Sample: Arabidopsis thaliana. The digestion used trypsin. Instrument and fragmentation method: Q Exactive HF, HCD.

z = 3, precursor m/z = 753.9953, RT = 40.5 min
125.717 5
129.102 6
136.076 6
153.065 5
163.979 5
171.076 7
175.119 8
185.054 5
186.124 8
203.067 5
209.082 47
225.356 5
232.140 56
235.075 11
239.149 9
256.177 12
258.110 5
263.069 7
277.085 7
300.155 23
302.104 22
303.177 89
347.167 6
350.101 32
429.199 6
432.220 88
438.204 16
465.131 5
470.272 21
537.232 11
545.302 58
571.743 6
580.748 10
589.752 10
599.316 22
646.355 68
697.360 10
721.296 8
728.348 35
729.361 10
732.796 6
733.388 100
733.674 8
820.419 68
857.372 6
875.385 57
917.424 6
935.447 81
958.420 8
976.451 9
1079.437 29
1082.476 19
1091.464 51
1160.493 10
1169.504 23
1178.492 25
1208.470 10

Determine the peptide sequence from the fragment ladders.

The 3+ precursor ion, m/z 753.9953, has neutral mass 2258.964 Da.

We read the y series from the C-terminus, starting from water plus a proton (19.018):
y1 175.119: +156.101 = R
y2 232.140: +57.021 = G
y3 303.177: +71.037 = A
y4 432.220: +129.043 = E
y5 545.302: +113.082 = L/I
y6 646.355: +101.053 = T
y7 733.388: +87.033 = S
y8 820.419: +87.031 = S
y9 935.447: +115.028 = D
y10 1082.476: +147.029 = M(+15.99)
y11 1169.504: +87.028 = S
End of the y ladder to MH+: 1090.47 = residues left unassigned

Reading the b ions from the N-terminus, with a proton (1.007) as the start:
b2 256.177: +255.170 = a gap that may be R + V (this step gives no order)
b4 470.272: +214.095 = a gap that may be D + V (this step gives no order)
b5 599.316: +129.044 = E
b6 728.348: +129.032 = E
b7 875.385: +147.037 = M(+15.99)
b8 976.451: +101.066 = T
b9 1091.464: +115.013 = D
b10 1178.492: +87.028 = S

Result: [255.170][214.095]EEM(+15.99)TDSM(+15.99)DSSTLEAGR, incomplete where a mass is shown. Leu and Ile weigh the same, so both are written L.

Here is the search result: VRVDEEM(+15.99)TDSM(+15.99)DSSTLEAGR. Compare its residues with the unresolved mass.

VR accounts for the 255.170 gap (calc. 255.170).
VD accounts for the 214.095 gap (calc. 214.095).
Calculated mass 2258.963 Da; observed 2258.964 Da.

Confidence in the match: very strong, 99%
Identified fragments:
y1	175.119
internal DS-H2O	185.054
internal DS	203.067
y2	232.140
internal SM(+15.99)	235.075
b2-NH3	239.149
b2	256.177
internal EAG	258.110
internal M(+15.99)D	263.069
internal EM(+15.99)	277.085
y3	303.177
internal DSM(+15.99)	350.101
b7-H2O(2+)	429.199
y4	432.220
b7(2+)	438.204
internal DSM(+15.99)D	465.131
b4	470.272
b9-H2O(2+)	537.232
y5	545.302
b10-H2O(2+)	580.748
b10(2+)	589.752
b5	599.316
y6	646.355
b6	728.348
y7	733.388
y8	820.419
b7-H2O	857.372
b7	875.385
y9-H2O	917.424
y9	935.447
b8-H2O	958.420
b8	976.451
y10	1082.476
b9	1091.464
b10-H2O	1160.493
y11	1169.504
b10	1178.492